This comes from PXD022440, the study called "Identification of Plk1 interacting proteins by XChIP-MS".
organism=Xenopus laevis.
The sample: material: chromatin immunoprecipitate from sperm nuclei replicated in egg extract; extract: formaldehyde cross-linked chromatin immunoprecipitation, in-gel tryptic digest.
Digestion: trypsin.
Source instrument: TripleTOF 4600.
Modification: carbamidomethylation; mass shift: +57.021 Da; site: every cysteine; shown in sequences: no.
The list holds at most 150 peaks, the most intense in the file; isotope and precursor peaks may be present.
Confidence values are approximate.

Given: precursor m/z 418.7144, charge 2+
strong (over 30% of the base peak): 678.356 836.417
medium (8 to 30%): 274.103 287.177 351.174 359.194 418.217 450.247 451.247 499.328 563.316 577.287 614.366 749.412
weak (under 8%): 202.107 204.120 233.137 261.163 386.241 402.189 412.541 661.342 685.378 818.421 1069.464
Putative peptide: SADLVM[+15.9949]GK [0.90]
PTMs: oxidation on M6; Monoisotopic mass: 835.4110 Da; Precursor error: +3.9 ppm; Matched intensity: 59%; Bond coverage: 3 of 7; Neutral mass: 835.414 Da; Order not shown by the fragments: S1-A2, L4-V5, M6-K8
Matched peaks: 678.356 = y6 | 836.417 = p | 351.174 = y3 | 274.103 = b3 | 563.316 = y5 | 386.241 = y4-CH4SO